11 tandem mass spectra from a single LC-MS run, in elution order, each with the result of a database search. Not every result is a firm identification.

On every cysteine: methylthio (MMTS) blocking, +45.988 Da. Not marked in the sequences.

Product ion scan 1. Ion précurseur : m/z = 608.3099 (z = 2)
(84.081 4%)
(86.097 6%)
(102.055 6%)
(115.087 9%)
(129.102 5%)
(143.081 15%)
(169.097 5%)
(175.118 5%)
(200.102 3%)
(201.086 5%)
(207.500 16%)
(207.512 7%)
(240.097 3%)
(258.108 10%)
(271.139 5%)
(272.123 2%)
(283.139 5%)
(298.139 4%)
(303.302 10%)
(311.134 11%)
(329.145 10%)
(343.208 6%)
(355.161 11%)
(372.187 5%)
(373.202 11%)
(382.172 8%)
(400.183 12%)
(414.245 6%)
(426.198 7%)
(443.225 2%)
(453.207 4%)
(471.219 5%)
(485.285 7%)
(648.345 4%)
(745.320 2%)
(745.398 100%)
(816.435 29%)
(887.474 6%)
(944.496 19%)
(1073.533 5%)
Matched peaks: 175.118 (y1 +R) | 343.208 (y3 +PA) | 414.245 (y4 +A) | 485.285 (y5 +A) | 648.345 (y6 +Y) | 745.398 (y7 +P) | 373.202 (y7^2) | 816.435 (y8 +A) | 887.474 (y9 +A) | 944.496 (y10 +G) | 1073.533 (y11 +E) | 143.081 (b2 +AA) | 272.123 (b3 +E) | 329.145 (b4 +G) | 400.183 (b5 +A) | 471.219 (b6 +A) | 311.134 (b4-H2O) | 382.172 (b5-H2O) | 453.207 (b6-H2O) | 115.087 (a2) | 372.187 (a5) | 443.225 (a6) | 169.097 (internal-AP) | 200.102 (internal-GAA) | 201.086 (internal-AE) | 240.097 (internal-AEG-H2O) | 258.108 (internal-AEG) | 102.055 (E immonium)
Top candidate: AAEGAAPYAAPAR
How sure: 99%

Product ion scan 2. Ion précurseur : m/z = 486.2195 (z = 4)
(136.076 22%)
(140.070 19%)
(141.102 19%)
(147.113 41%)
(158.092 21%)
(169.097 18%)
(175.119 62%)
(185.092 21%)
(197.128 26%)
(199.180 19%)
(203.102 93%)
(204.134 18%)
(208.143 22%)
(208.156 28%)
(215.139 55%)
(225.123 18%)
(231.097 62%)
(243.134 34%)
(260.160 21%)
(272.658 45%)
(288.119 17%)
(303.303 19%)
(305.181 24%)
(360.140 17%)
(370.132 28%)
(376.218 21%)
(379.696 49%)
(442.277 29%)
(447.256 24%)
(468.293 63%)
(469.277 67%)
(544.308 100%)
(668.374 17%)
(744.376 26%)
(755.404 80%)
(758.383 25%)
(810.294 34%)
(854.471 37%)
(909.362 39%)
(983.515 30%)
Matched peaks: 147.113 (y1 +K) | 204.134 (y2 +G) | 305.181 (y3 +T) | 376.218 (y4 +A) | 447.256 (y5 +A) | 544.308 (y6 +P) | 272.658 (y6^2) | 810.294 (b8) | 909.362 (b9 +V) | 158.092 (a2) | 288.119 (internal-TEG)
Top candidate: NAASQQDAVTEGAMPAATGK with an aluminium ion in place of three protons (+23.958 Da); the site is not settled
How sure: 40%

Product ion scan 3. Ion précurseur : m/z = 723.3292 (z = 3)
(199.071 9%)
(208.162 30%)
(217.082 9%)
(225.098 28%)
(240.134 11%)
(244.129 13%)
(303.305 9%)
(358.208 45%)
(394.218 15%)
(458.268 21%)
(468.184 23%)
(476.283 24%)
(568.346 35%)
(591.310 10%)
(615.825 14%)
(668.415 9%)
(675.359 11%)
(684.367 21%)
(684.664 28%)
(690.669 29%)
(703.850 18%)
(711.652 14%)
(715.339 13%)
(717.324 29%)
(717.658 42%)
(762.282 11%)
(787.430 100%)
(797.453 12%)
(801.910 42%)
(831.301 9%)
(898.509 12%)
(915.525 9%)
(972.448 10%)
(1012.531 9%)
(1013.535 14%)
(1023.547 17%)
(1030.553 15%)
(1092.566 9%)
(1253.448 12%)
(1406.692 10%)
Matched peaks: 476.283 (y4) | 591.310 (y5 +D) | 787.430 (y7 +PV) | 394.218 (y7^2) | 915.525 (y8 +K) | 458.268 (y8^2) | 1030.553 (y9 +D) | 1406.692 (y13) | 703.850 (y13^2) | 801.910 (y15^2 +PV) | 972.448 (y18^2 +SSS[Phospho]) | 225.098 (b2 +HS) | 762.282 (b7) | 1253.448 (b12) | 1013.535 (y9-NH3) | 468.184 (b5-H3PO4) | 831.301 (b8-H2O) | 690.669 (parent-H3PO4^3) | 717.324 (parent-H2O^3) | 717.658 (parent-NH3^3) | 244.129 (internal-DK)
Top candidate: HSSSS[Phospho]PVSGTMDKPVDLSTR
How sure: 60%
Could also be: HSS[Phospho]SSPVSGTMDKPVDLSTR, probability 15%; HSSS[Phospho]SPVSGTMDKPVDLSTR, probability 15%

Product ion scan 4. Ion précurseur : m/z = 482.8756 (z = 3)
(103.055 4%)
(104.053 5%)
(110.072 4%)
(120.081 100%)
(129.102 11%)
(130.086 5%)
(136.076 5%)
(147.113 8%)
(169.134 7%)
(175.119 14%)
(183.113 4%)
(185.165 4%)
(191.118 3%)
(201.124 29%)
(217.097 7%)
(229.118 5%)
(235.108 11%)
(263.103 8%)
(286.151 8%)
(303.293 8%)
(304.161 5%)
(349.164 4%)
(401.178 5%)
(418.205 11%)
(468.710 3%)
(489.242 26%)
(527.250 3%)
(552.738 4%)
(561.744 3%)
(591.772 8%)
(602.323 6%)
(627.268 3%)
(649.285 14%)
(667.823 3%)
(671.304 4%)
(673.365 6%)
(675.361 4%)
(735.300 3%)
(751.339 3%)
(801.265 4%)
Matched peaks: 175.119 (y1 +R) | 304.161 (y2 +E) | 418.205 (y3 +N) | 489.242 (y4 +A) | 602.323 (y5 +L) | 673.365 (y6 +A) | 263.103 (b2 +FD) | 286.151 (y2-H2O) | 401.178 (y3-NH3) | 235.108 (a2) | 120.081 (F immonium)
Top candidate: FDETEQALANER + an aluminium ion in place of three protons (+23.958 Da) (site open)
How sure: 90%

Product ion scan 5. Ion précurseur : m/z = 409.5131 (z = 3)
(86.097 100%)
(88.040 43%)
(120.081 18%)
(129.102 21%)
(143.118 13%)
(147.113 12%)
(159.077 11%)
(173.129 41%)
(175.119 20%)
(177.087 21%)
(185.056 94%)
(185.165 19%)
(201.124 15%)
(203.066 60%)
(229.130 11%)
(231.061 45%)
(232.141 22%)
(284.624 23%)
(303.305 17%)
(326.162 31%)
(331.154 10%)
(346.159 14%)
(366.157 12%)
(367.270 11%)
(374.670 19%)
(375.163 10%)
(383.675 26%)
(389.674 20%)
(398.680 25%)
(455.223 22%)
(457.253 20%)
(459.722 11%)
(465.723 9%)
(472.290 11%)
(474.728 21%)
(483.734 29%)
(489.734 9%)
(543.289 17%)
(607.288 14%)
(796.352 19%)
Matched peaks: 175.119 (y1 +R) | 232.141 (y2 +G) | 457.253 (y4 +PQ) | 229.130 (y4^2) | 796.352 (y7 +D[Cation:Al]LS) | 398.680 (y7^2) | 455.223 (y8^2 +L) | 231.061 (b2 +DD) | 389.674 (y7-H2O^2) | 489.734 (y9-H2O^2) | 88.040 (a1) | 203.066 (a2) | 173.129 (internal-SL-CO) | 201.124 (internal-SL) | 86.097 (L/I immonium)
Top candidate: DDSLDLSPQGR + an aluminium ion in place of three protons (+23.958 Da) (site open)
How sure: 90%

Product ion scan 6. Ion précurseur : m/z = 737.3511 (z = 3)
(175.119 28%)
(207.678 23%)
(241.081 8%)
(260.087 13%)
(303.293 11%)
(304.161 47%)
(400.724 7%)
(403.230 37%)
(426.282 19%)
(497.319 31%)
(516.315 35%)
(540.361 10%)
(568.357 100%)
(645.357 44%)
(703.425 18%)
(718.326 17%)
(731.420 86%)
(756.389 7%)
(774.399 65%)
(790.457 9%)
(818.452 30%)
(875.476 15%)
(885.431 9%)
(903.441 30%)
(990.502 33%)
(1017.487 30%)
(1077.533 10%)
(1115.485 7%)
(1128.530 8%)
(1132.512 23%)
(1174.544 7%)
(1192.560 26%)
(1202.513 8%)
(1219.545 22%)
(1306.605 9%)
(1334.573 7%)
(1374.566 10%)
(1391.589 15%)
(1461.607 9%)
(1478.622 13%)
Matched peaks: 175.119 (y1 +R) | 304.161 (y2 +E) | 403.230 (y3 +V) | 516.315 (y4 +L) | 645.357 (y5 +E) | 774.399 (y6 +E) | 903.441 (y7 +E) | 1017.487 (y8 +N) | 1132.512 (y9 +D) | 1219.545 (y10 +S) | 1334.573 (y11 +D) | 1391.589 (y12 +G) | 1478.622 (y13 +S) | 426.282 (b4) | 497.319 (b5 +A) | 568.357 (b6 +A) | 731.420 (b7 +Y) | 818.452 (b8 +S) | 875.476 (b9 +G) | 990.502 (b10 +D) | 1077.533 (b11 +S) | 1192.560 (b12 +D) | 1306.605 (b13 +N) | 718.326 (b14^2 +E) | 756.389 (y6-H2O) | 885.431 (y7-H2O) | 1115.485 (y9-NH3) | 1202.513 (y10-NH3) | 1374.566 (y12-NH3) | 1461.607 (y13-NH3) | 400.724 (b8-H2O^2) | 1174.544 (b12-H2O) | 540.361 (a6) | 703.425 (a7) | 790.457 (a8) | 260.087 (internal-SGD)
Top candidate: RGLVAAYSGDSDNEEELVER at M+1
How sure: 99%

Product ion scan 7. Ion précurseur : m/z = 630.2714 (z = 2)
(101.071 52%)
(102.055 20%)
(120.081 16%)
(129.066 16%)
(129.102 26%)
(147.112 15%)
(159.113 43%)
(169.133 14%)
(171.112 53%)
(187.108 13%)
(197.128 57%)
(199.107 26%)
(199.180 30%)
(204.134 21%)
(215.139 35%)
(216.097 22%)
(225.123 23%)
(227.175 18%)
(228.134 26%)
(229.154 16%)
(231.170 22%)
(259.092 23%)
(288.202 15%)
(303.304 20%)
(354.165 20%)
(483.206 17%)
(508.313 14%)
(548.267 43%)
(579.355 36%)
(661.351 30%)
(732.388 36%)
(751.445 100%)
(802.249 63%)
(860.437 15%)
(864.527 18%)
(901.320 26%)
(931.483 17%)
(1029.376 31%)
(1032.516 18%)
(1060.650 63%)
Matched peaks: 231.170 (y2 +VL) | 802.249 (b7) | 901.320 (b8 +V) | 1029.376 (b9 +Q) | 102.055 (a1) | 101.071 (Q immonium)
Top candidate: EHEAEGCVQVL
How sure: 30%

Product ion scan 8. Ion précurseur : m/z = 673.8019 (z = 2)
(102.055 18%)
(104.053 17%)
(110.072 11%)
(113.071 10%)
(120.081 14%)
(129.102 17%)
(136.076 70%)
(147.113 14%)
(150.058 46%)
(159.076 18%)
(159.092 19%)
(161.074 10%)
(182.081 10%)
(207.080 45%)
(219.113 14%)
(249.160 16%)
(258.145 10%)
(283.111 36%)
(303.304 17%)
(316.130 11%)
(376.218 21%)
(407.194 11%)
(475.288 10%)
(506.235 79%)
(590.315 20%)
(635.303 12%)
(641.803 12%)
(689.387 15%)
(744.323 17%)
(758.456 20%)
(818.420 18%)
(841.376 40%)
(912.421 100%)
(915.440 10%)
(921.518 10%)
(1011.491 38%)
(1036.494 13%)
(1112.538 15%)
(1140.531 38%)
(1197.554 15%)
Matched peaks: 147.113 (y1 +K) | 376.218 (y3 +TQ) | 475.288 (y4 +V) | 590.315 (y5 +D) | 689.387 (y6 +V) | 818.420 (y7 +E) | 1036.494 (y8 +W[Dioxidation]) | 129.102 (y1-H2O) | 258.145 (y2-NH3) | 283.111 (a2) | 641.803 (parent-CH4SO^2) | 102.055 (E immonium) | 104.053 (M immonium) | 136.076 (Y immonium) | 159.092 (W immonium)
Top candidate: M[Oxidation]YW[Dioxidation]EVDVTQK
How sure: 90%

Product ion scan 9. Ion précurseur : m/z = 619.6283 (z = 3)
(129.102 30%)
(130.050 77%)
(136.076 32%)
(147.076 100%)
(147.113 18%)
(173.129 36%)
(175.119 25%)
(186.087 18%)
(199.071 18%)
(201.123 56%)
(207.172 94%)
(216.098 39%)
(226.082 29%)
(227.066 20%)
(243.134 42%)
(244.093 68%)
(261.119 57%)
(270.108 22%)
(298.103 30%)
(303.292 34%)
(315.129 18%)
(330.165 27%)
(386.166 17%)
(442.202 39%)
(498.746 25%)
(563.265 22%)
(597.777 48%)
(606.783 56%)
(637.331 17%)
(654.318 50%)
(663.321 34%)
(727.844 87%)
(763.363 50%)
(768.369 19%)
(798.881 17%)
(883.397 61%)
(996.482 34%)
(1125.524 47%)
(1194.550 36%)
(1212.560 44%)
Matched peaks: 147.076 (y1 +Q) | 261.119 (y2 +N) | 637.331 (b5) | 768.369 (b6 +M) | 883.397 (b7 +D) | 442.202 (b7^2) | 996.482 (b8 +L) | 498.746 (b8^2) | 1125.524 (b9 +E) | 563.265 (b9^2) | 1212.560 (b10 +S) | 606.783 (b10^2) | 663.321 (b11^2 +L) | 727.844 (b12^2 +E) | 763.363 (b13^2 +A) | 798.881 (b14^2 +A) | 130.050 (y1-NH3) | 244.093 (y2-NH3) | 315.129 (y3-NH3) | 386.166 (y4-NH3) | 1194.550 (b10-H2O) | 597.777 (b10-H2O^2) | 654.318 (b11-H2O^2) | 173.129 (internal-SL-CO) | 186.087 (internal-AN) | 201.123 (internal-SL) | 243.134 (internal-EL) | 330.165 (internal-LES)
Top candidate: KHELEMDLESLEAANQ
How sure: 99%

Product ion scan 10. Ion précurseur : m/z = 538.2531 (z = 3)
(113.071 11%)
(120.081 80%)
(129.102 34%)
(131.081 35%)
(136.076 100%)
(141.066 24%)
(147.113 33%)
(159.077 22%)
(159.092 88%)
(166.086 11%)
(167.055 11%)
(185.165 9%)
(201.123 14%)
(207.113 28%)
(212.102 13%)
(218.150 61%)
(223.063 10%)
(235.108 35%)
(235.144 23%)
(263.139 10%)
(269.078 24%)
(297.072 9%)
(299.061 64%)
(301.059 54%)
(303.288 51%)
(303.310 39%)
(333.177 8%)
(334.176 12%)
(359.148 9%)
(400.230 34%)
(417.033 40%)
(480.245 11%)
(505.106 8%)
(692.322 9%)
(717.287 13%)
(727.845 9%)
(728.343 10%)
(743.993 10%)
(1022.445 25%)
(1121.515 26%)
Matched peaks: 147.113 (y1 +K) | 218.150 (y2 +A) | 333.177 (y3 +D) | 480.245 (y4 +F) | 1022.445 (y8) | 1121.515 (y9 +V) | 692.322 (y11^2 +YV) | 727.845 (y12^2 +A) | 159.077 (b2 +GT) | 129.102 (y1-H2O) | 201.123 (y2-NH3) | 141.066 (b2-H2O) | 212.102 (b3-H2O) | 131.081 (a2) | 207.113 (internal-AY-CO) | 235.108 (internal-AY) | 235.144 (internal-YV-CO) | 263.139 (internal-YV) | 334.176 (internal-AYV) | 120.081 (F immonium) | 136.076 (Y immonium) | 728.343 (y12^2 13C)
Top candidate: GTAYVVYEDIFDAK plus a sodium ion in place of a proton (+21.982 Da), site not determined
How sure: 90%

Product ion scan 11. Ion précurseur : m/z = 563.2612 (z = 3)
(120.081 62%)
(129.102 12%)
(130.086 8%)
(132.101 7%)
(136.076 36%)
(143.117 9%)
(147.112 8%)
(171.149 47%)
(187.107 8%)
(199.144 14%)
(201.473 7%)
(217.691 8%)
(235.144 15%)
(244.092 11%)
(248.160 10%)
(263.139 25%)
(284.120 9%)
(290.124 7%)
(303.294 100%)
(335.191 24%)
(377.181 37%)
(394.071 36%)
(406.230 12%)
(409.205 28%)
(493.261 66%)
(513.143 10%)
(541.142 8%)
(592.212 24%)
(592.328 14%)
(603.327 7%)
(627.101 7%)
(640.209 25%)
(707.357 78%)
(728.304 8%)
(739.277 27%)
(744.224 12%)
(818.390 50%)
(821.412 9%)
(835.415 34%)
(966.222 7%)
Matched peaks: 147.112 (y1 +K) | 248.160 (y2 +T) | 335.191 (y3 +S) | 406.230 (y4 +A) | 493.261 (y5 +S) | 592.328 (y6 +V) | 707.357 (y7 +D) | 835.415 (y8 +Q) | 199.144 (b2 +VV) | 592.212 (b5 +CED) | 739.277 (b6 +F) | 129.102 (y1-H2O) | 130.086 (y1-NH3) | 818.390 (y8-NH3) | 409.205 (y8-H2O^2) | 171.149 (a2) | 187.107 (internal-VS) | 244.092 (internal-QD) | 394.071 (internal-CED) | 541.142 (internal-CEDF) | 120.081 (F immonium)
Top candidate: VVCEDFLQDVSASTK at M+1
How sure: 99%

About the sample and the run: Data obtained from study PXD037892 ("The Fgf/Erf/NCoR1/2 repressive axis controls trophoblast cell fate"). The sample was prepared from Mus musculus. Experimental condition: strain: TSGFP trophoblast stem cell line; material: trophoblast stem cells; genotype: Tbl1x-3xFlag overexpression; treatment: PD0325901; dose: 3 µM; extract: anti-FLAG co-immunoprecipitation of nuclear extract, on-bead digest; method: Q Exactive HF. Peptides were produced with trypsin as the protease. The technique used to fragment the peptides was HCD.